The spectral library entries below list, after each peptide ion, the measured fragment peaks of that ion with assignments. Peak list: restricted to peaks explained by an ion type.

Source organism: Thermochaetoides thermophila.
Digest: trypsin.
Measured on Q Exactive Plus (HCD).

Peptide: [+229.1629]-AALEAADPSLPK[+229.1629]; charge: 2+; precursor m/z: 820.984
230.170;225 [cleaved tag]  273.212;46 [a_1]  301.206;110 [b_1]  344.249;38 [a_2]  372.243;166 [b_2]  376.275;52 [y_1]  473.327;919 [y_2]  485.328;152 [b_3]  586.417;73 [y_3]  614.370;260 [b_4]
673.444;71 [y_4]  685.408;184 [b_5]  756.444;151 [b_6]  770.496;954 [y_5]  811.979;60 [parent-H2O^2+]  812.478;67 [parent-NH3^2+]  871.471;999 [b_7]  885.524;139 [y_6]  956.560;54 [y_7]  1027.596;84 [y_8]
1037.545;35 [b_9-H2O]  1055.557;118 [b_9]  1140.646;45 [a_10]  1150.629;51 [b_10-H2O]  1156.641;41 [y_9]  1168.639;116 [b_10]
Confidence: near certain

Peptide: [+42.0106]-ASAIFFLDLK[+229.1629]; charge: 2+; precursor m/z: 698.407
120.080;92 [immonium F]  183.076;131 [b_2-H2O]  201.086;138 [b_2]  230.170;179 [cleaved tag]  233.164;43 [IF-CO internal]  244.128;52 [a_3]  254.113;599 [b_3-H2O]  261.158;41 [IF internal]  267.148;50 [FF-CO internal]  272.123;999 [b_3]
295.144;49 [FF internal]  357.211;62 [a_4]  376.275;541 [y_1]  385.207;718 [b_4]  489.358;621 [y_2]  532.275;233 [b_5]  604.385;583 [y_3]  717.469;512 [y_4]  864.537;607 [y_5]  993.591;36 [y_6-H2O]
1011.605;613 [y_6]  1124.687;64 [y_7]
Confidence: near certain